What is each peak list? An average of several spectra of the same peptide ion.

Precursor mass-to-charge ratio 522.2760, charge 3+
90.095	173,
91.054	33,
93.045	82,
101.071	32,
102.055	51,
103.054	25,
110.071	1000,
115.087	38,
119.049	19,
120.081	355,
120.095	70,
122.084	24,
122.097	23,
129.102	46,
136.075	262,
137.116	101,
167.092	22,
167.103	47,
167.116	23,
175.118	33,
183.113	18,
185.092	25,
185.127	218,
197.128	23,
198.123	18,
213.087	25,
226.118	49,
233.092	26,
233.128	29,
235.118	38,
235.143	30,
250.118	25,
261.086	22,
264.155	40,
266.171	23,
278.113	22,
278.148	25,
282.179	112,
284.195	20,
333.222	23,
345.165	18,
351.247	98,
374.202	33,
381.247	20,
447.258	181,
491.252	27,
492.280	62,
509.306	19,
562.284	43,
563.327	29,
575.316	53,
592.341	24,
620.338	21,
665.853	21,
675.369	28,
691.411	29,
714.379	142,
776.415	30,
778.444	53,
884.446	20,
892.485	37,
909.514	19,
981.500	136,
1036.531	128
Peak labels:
- 101.071: immonium Q
- 110.071: immonium H
- 136.075: immonium Y
- 167.116: y1-H2O
- 185.127: y1
- 198.123: internal PQ-CO
- 226.118: internal PQ
- 235.118: b2
- 284.195: y2
- 345.165: b3-H2O
- 447.258: y3
- 491.252: internal LDYV
- 562.284: y4
- 665.853: y10^2+
- 675.369: y5
- 714.379: y11^2+
- 776.415: y6
- 1036.531: y8
Ranked matches:
1) HPQR(+10)PYTLDYVR(+10) (99%)
Modified residues: a heavy SILAC label on R4 and a heavy SILAC label on R12 | Monoisotopic mass: 1563.8061 Da | Cleavages seen: 9 of 11 | Protein match: Acetyl-coenzyme A carboxylase carboxyl transferase subunit alpha (accA, P0ABD5) | Protein positions: 69-80 | Residues whose order the peaks leave open: Q3-R4, P5-Y6

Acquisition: Species of origin: Escherichia coli. The fragments were produced by HCD.